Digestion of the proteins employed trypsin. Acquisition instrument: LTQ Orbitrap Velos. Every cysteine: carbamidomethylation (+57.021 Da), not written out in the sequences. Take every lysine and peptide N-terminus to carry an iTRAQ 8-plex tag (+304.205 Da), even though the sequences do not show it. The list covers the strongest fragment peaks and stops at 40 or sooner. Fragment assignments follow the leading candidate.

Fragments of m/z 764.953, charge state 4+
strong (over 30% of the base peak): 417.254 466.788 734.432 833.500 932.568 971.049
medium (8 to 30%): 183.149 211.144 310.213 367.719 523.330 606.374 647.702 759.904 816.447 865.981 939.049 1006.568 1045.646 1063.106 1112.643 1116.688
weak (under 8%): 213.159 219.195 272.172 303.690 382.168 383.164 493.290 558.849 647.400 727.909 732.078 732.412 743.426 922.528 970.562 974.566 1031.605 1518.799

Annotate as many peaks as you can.
y2 272.172 | y6 1112.643 | y10 1518.799 | y10++ 759.904 | y11++ 816.447 | y12++ 865.981 | y13++ 922.528 | y14++ 971.049 | y14+++ 647.702 | y15++ 1006.568 | y16++ 1063.106 | b2 493.290 | b3 606.374 | b4 734.432 | b5 833.500 | b6 932.568 | b7 1045.646 | b8 1116.688 | y10-CH4SO++ 727.909 | y14-CH4SO++ 939.049 | y15-CH4SO++ 974.566 | PI-CO internal 183.149 | PI internal 211.144 | VL internal 213.159 | PIV internal 310.213

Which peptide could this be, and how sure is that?
STIQVVLAPIVIGM[+15.9949]TTNKFFPR [0.99]